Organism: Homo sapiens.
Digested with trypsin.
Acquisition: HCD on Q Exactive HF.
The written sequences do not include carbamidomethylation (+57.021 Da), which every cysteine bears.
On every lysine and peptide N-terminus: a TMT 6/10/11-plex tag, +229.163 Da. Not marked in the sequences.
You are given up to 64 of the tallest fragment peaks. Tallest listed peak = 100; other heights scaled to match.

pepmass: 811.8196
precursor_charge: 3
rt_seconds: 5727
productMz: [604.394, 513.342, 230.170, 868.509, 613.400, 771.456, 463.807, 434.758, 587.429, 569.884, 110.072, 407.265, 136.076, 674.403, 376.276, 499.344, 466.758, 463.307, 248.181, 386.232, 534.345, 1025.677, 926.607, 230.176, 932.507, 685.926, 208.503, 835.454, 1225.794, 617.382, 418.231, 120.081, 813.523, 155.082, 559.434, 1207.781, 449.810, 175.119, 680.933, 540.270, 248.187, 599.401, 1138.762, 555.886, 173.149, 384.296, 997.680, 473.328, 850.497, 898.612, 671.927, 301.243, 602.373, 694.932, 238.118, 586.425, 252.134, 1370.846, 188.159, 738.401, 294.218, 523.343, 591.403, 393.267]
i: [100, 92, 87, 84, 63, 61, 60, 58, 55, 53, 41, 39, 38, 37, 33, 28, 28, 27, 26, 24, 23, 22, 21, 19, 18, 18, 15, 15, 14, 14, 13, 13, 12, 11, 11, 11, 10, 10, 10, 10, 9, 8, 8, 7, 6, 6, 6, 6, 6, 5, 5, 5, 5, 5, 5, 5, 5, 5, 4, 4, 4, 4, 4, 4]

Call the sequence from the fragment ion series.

At charge 3+, a precursor m/z of 811.8196 gives a neutral mass of 2432.437 Da.

y ions, from the C-terminus, starting at water plus a proton (19.018):
y1 376.276: +357.258 = K(+229.16)
y2 463.307: +87.031 = S
y3 534.345: +71.038 = A
y5 738.401: +204.056 = a gap consistent with G + M(+15.99)
y6 835.454: +97.053 = P
y7 932.507: +97.053 = P
From the final y ion to the full peptide (MH+): 1500.94 = residues left unassigned

Stepping through the b ions from the N-terminus, beginning from a proton (1.007):
b1 587.429: +586.422 = K(+229.16) with the terminal +229.16
b3 813.523: +226.094 = a gap consistent with E + P
b4 926.607: +113.084 = L/I
b5 1025.677: +99.070 = V
b6 1138.762: +113.085 = L/I
b7 1225.794: +87.032 = S

Joining the ladders at b 1225.794 and y 932.507: 276.15 = a gap consistent with L/I + Y

Partial sequence: K(226.094 Da)LVLS(276.15 Da)PP(204.056 Da)ASK. Each L may be isoleucine.

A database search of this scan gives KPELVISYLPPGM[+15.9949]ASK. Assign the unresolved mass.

PE accounts for the 226.094 gap (calc. 226.095).
YL accounts for the 276.15 gap (calc. 276.147).
GM[+15.9949] accounts for the 204.056 gap (calc. 204.057).
Peptide mass: 2432.432 Da (calculated).

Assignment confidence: very strong, 99%
What each peak is: 136.076 Y immonium; 155.082 internal PG; 230.170 cleaved tag; 252.134 internal PPG; 294.218 b1^2; 376.276 y1; 386.232 y6-CH4SO^2; 407.265 b3^2; 418.231 y6^2; 434.758 y7-CH4SO^2; 463.307 y2; 463.807 b4^2; 466.758 y7^2; 513.342 b5^2; 534.345 y3; 559.434 a1; 569.884 b6^2; 587.429 b1; 604.394 b7-H2O^2; 613.400 b7^2; 617.382 y4-CH4SO; 674.403 y5-CH4SO; 685.926 b8-H2O^2; 694.932 b8^2; 738.401 y5; 771.456 y6-CH4SO; 813.523 b3; 835.454 y6; 868.509 y7-CH4SO; 898.612 a4; 926.607 b4; 932.507 y7; 997.680 a5; 1025.677 b5; 1138.762 b6; 1207.781 b7-H2O; 1225.794 b7; 1370.846 b8-H2O